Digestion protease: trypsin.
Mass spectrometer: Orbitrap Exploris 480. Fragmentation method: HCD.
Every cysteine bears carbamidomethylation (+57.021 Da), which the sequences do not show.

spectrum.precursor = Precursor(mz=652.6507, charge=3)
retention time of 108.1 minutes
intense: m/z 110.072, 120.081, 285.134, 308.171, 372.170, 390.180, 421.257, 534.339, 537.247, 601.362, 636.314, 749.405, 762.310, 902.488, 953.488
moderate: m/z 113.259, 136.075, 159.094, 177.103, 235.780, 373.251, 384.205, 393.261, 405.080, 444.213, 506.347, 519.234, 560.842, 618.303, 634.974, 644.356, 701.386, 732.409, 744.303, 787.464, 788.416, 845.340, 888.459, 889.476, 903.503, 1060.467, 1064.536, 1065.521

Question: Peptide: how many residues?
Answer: 17 amino acid residues.

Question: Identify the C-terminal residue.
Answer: Phenylalanine [F].

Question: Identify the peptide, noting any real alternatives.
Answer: LSDQCTGLQGFLVFHSF
Match probability: 99%
Alternatives: -

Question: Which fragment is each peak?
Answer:
390.18,y3
120.08,immonium F
285.13,internal FH
636.31,y5
537.25,y4
762.31,b7
953.49,y8
372.17,y3-H2O
110.07,immonium H
749.41,y6
744.30,b7-H2O
444.21,b4
1064.54,y9-NH3
519.23,y4-H2O
384.21,internal VFH
618.30,y5-H2O
1060.47,b10

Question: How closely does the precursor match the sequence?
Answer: The calculated m/z equals 652.6489; accordingly, the error equals +2.8 ppm.

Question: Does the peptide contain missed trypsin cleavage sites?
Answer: Zero.

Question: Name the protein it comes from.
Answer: Tubulin alpha-4A chain (Tuba4a, Q5XIF6), residues 125 to 141.

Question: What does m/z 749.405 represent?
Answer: m/z 749.405 is labelled y6, which refers to the last 6 residues (LVFHSF), charge 1+.